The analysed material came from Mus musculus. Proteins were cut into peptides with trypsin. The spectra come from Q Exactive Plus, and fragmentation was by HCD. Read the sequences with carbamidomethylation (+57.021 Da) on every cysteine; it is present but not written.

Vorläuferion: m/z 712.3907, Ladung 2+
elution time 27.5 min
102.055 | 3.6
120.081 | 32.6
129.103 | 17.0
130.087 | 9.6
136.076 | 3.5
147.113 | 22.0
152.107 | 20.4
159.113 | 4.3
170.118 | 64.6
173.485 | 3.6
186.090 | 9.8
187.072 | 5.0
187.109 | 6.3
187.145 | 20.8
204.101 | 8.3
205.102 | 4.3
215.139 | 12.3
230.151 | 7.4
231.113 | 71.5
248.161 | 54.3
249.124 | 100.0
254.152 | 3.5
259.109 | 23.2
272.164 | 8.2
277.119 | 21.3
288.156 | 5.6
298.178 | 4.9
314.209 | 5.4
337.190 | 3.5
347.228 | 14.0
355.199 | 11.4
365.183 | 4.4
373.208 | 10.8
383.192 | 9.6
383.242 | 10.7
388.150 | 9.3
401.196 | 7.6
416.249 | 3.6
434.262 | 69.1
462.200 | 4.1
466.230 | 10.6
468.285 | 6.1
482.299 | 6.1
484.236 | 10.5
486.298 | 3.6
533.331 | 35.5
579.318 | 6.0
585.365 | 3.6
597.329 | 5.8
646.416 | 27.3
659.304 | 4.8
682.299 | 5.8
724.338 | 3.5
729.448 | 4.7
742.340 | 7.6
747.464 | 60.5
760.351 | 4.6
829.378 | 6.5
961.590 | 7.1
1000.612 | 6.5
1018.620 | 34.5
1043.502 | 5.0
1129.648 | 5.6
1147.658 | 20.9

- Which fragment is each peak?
  y1+ (147.11), y2+ (248.16), y3+ (347.23), y4+ (434.26), y5+ (533.33), y6+ (646.42), y7+ (747.46), y8+ (961.59), y9+ (1018.62), y10+ (1147.66), b2+ (277.12), y1-H2O+ (129.10), y1-NH3+ (130.09), y2-H2O+ (230.15), y4-H2O+ (416.25), y7-H2O+ (729.45), y9-H2O+ (1000.61), y10-H2O+ (1129.65), b2-H2O+ (259.11), b3-H2O+ (388.15), b5-H2O+ (659.30), b6-H2O+ (760.35), a1+ (102.06), a2+ (249.12), internal VS-CO (159.11), internal EG (187.07), internal VS (187.11), internal TL-CO (187.15), internal TL (215.14), internal GK[+86.0368] (272.16), internal SVT (288.16), internal TLV (314.21), internal GK[+86.0368]T-H2O (355.20), internal GK[+86.0368]T (373.21), imm. F (120.08)

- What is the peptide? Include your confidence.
  EFEGK[+86.0368]TLVSVTK
Match probability: 0.90

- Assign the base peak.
  The peak at m/z 249.124 is the ion a2+, which here means the first 2 residues (EF), charge 1+, minus CO.